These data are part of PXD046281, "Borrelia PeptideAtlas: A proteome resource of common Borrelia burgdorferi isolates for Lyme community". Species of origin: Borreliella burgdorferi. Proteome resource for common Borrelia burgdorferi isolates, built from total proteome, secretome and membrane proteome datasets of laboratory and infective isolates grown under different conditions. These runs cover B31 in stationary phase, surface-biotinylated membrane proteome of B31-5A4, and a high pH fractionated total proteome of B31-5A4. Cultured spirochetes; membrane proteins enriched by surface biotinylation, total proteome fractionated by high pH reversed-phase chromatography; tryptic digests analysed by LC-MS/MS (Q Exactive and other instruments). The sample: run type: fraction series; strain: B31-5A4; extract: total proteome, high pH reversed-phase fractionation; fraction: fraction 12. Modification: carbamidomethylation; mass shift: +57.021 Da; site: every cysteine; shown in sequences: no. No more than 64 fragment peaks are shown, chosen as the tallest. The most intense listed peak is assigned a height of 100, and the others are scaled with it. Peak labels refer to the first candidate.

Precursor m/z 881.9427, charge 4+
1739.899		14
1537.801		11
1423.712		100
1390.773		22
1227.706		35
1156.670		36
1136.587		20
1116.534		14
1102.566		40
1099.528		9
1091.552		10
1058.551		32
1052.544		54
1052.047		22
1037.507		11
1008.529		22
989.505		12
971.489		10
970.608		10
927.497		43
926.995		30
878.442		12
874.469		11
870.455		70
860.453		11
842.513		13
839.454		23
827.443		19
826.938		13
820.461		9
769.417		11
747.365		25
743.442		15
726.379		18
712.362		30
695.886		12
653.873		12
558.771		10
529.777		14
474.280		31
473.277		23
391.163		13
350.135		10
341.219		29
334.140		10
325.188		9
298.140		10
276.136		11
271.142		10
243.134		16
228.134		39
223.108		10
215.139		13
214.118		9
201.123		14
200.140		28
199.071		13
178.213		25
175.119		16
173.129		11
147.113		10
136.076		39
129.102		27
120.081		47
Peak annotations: none
What it could be: no peptide assigned